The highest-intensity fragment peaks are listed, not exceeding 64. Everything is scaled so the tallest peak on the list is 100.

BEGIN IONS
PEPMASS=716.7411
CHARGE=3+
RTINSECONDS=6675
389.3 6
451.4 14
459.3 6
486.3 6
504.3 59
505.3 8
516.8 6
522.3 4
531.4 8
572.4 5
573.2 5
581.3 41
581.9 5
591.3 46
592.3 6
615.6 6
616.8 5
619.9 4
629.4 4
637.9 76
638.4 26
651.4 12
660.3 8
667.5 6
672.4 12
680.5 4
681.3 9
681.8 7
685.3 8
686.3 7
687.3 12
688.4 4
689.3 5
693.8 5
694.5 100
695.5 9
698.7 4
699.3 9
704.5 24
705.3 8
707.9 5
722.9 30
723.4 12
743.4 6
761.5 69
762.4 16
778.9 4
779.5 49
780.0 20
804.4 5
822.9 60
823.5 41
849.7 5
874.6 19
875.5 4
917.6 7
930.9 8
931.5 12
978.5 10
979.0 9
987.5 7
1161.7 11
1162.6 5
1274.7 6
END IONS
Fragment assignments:
| m/z | ion |
|---|---|
| 389.3 | y3 |
| 504.3 | y4 |
| 591.3 | y5 |
| 704.5 | y6 |
| 761.5 | y7 |
| 874.6 | y8 |
| 531.4 | b2 |
| 689.3 | b4 |
| 804.4 | b5 |
| 917.6 | b6 |
| 1161.7 | b8 |
| 581.3 | b8^2+ |
| 1274.7 | b9 |
| 637.9 | b9^2+ |
| 694.5 | b10^2+ |
| 722.9 | b11^2+ |
| 779.5 | b12^2+ |
| 822.9 | b13^2+ |
| 931.5 | b15^2+ |
| 486.3 | y4-18 |
| 687.3 | y6-17 |
| 743.4 | y7-18 |
| 572.4 | b8-18^2+ |
| 978.5 | b16-18^2+ |
| 505.3 | y4 iso1 |
| 592.3 | y5 iso1 |
| 688.4 | y6-17 iso1 |
| 762.4 | y7 iso1 |
| 875.5 | y8 iso1 |
| 1162.6 | b8 iso1 |
Proposed sequence: (tmtpro)-LISADLDELIGLSDTLR
How sure: 99%
Modifications: a TMTpro tag on the N-terminus | Formula: C88[13C]7H163N21[15N]2O32 | Theoretical neutral mass: 2147.2010 Da | Precursor mass error: +0.2 ppm | Matched intensity: 70% | Measured neutral mass: 2147.201 Da | Termini: one end was not made by the enzyme | Residues the ladder does not order: L1-I2, S3-A4, D7-E8, L16-R17

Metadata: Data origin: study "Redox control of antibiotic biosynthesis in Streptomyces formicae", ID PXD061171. Sample: Streptomyces formicae. The sample: material: whole-cell biomass; medium: SFM agar; time: 5 days growth. Proteins were subjected to digestion with trypsin. Tandem mass spectra were obtained on Orbitrap Eclipse by means of CID fragmentation. The fragment scans are low resolution (about ±0.5 m/z).